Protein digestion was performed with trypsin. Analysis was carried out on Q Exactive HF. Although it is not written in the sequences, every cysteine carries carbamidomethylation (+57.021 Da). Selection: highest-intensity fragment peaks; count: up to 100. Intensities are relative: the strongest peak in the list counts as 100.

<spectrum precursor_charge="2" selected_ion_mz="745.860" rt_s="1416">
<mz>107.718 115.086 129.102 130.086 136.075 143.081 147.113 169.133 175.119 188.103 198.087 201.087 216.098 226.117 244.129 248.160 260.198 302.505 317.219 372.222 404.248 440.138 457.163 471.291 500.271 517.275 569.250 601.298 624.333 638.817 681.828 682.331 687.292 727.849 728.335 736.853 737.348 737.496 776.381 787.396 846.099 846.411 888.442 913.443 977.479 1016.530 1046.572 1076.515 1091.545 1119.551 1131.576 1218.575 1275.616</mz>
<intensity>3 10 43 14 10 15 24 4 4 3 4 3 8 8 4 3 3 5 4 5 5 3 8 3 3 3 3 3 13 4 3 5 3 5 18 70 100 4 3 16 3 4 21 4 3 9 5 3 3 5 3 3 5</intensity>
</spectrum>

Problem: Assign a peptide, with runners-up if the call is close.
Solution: QSGSDKTYGYSGIK
Match probability: 99%

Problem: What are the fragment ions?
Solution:
147.113,y(1)
260.198,y(2)
317.219,y(3)
404.248,y(4)
624.333,y(6)
787.396,y(7)
888.442,y(8)
1016.530,y(9)
1131.576,y(10)
1275.616,y(12)
681.828,y(13)^2
216.098,b(2)
129.102,y(1)-H2O
130.086,y(1)-NH3
198.087,b(2)-H2O
457.163,b(5)-H2O
687.292,b(7)-NH3
188.103,a(2)
736.853,p-H2O^2
737.348,p-NH3^2
244.129,int(DK)
136.075,immonium Y
682.331,y(13)^2 13C

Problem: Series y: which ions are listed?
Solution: y1, y2, y3, y4, y6, y7, y8, y9, y10, y12 and y13.